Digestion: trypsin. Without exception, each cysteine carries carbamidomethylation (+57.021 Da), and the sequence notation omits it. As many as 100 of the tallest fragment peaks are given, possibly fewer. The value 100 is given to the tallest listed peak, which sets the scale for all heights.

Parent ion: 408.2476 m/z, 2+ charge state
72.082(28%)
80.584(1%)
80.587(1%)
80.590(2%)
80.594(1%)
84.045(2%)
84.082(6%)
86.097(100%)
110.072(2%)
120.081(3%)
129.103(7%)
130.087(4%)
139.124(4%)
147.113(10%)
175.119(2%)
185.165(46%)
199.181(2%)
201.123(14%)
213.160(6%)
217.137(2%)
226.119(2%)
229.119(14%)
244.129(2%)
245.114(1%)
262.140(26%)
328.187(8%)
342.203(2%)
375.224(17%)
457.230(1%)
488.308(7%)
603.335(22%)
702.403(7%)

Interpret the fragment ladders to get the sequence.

Precursor m/z = 408.2476, charge = 2+, neutral mass = 814.481 Da.

Series: y; read from: C-terminus; start: water plus a proton (19.018):
y1 147.113: +128.095 = K
y2 262.140: +115.027 = D
y3 375.224: +113.084 = L/I
y4 488.308: +113.084 = L/I
y5 603.335: +115.027 = D
y6 702.403: +99.068 = V
From: last y ion; to: whole peptide (MH+); difference: 113.08 = L/I

b ions read from the N-terminal end; the starting point is a proton (1.007):
b2 213.160: +212.153 = a gap consistent with L/I + V
b3 328.187: +115.027 = D

The peptide comes out as LVDIIDK, calculated mass 814.480 Da. The mass differences alone cannot distinguish L from I.

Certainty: very high
Identified fragments: y1 (147.113) | y2 (262.140) | y3 (375.224) | y4 (488.308) | y5 (603.335) | y6 (702.403) | b2 (213.160) | b3 (328.187) | y1-H2O (129.103) | y1-NH3 (130.087) | y2-H2O (244.129) | y2-NH3 (245.114) | a2 (185.165) | DI-CO internal (201.123) | DI internal (229.119) | DII internal (342.203) | DIID internal (457.230) | V immonium (72.082) | K-NH3 immonium (84.082) | L/I immonium (86.097)